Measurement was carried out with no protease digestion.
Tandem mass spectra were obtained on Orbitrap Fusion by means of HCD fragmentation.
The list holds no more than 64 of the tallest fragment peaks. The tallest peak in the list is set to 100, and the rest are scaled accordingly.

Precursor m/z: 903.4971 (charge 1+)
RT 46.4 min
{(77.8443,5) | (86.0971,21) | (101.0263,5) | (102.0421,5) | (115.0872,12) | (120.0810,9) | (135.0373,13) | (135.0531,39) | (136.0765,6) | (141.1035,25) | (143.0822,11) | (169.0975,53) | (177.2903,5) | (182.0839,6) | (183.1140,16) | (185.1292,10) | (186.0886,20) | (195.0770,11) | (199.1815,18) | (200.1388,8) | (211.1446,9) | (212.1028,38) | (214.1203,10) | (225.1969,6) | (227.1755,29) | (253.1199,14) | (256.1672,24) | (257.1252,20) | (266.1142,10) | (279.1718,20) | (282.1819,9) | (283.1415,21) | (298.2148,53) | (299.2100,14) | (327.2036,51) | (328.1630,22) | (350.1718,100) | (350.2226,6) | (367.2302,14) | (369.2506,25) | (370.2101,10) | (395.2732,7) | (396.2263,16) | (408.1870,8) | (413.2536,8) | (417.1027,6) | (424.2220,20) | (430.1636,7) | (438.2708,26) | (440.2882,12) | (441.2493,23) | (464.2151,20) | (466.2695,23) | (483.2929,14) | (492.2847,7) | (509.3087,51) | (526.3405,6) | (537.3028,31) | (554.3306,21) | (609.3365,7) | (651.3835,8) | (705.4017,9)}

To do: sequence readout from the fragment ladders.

A neutral mass of 902.490 Da follows from the precursor at m/z 903.4971 with charge 1+.

Reading from the C-terminal end, the y series starts at water plus a proton (19.018):
y1 182.0839: +163.0661 = Y
y2 253.1199: +71.0360 = A
y3 350.1718: +97.0519 = P
y4 464.2151: +114.0433 = N
Between the last y ion and the whole peptide (MH+): 439.28 = a stretch of undetermined residues

b ions, from the N-terminus, starting at a proton (1.007):
b2 227.1755: +226.1682 = perhaps L/I + L/I
b3 298.2148: +71.0393 = A
b4 369.2506: +71.0358 = A
b5 440.2882: +71.0376 = A
b6 554.3306: +114.0424 = N
b7 651.3835: +97.0529 = P
Between the last b ion and the whole peptide (MH+ - H2O): 234.10 = a gap that fits A + Y, or F + S, or H + P (order open)

Result: {226.1682}AAANPAY, incomplete where a mass is shown.

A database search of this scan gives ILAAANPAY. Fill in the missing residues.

Gap 226.1682 -> IL (226.168)
The whole peptide comes to 902.486 Da, against 902.490 measured.

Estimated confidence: confident, 99%
Annotated peaks:
* 350.17 = y3
* 298.21 = b3
* 327.20 = int(LAAA)
* 537.30 = b6-NH3
* 227.18 = b2
* 369.25 = b4
* 256.17 = int(LAA)
* 328.16 = int(AAAN)
* 283.14 = int(ANP)
* 86.10 = immonium L/I
* 554.33 = b6
* 464.22 = y4
* 257.13 = int(AAN)
* 199.18 = a2
* 253.12 = y2
* 440.29 = b5
* 214.12 = int(AAA)
* 705.40 = b8-NH3
* 651.38 = b7
* 136.08 = immonium Y
* 182.08 = y1